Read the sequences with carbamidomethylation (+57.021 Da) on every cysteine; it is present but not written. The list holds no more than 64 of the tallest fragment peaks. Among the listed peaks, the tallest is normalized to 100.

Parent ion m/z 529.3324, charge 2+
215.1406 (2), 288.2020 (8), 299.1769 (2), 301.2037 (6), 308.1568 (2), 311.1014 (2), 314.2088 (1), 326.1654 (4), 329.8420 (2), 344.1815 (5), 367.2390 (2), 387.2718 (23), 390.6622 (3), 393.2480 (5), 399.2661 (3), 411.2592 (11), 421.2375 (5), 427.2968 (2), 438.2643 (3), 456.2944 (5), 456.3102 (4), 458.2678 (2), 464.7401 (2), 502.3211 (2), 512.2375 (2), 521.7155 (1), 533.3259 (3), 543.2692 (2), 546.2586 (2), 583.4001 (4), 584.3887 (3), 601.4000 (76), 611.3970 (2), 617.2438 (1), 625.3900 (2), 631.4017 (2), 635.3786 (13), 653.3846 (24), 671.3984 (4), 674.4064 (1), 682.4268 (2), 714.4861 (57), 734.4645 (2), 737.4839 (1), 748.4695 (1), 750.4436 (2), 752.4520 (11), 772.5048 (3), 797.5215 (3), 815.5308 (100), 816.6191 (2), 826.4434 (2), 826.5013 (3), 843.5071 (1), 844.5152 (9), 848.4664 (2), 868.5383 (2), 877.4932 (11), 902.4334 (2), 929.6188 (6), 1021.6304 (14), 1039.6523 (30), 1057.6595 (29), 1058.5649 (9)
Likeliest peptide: ELTLK(hib)VLR 90%
Theoretical neutral mass: 1056.6543 Da; Precursor error: -3.8 ppm; Protein's organism: Mus musculus; Order not shown by the fragments: E1-L2, L7-R8
Peak labels: 288.2020: y2 | 387.2718: y3 | 601.4000: y4 | 301.2037: y4^2 | 714.4861: y5 | 815.5308: y6 | 344.1815: b3 | 671.3984: b5 | 797.5215: y6-18 | 399.2661: y6-18^2 | 456.2944: y7-17^2 | 326.1654: b3-18 | 653.3846: b5-18 | 752.4520: b6-18 | 215.1406: a2 | 1057.6595: p | 314.2088: internal K(hib)V

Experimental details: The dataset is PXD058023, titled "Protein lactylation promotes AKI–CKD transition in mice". The sample material stems from Mus musculus. Recorded for this sample: material: kidney. Protein digestion was performed with trypsin. Which instrument? timsTOF Pro. The software merged each recognised isotope cluster into one peak at charge 1.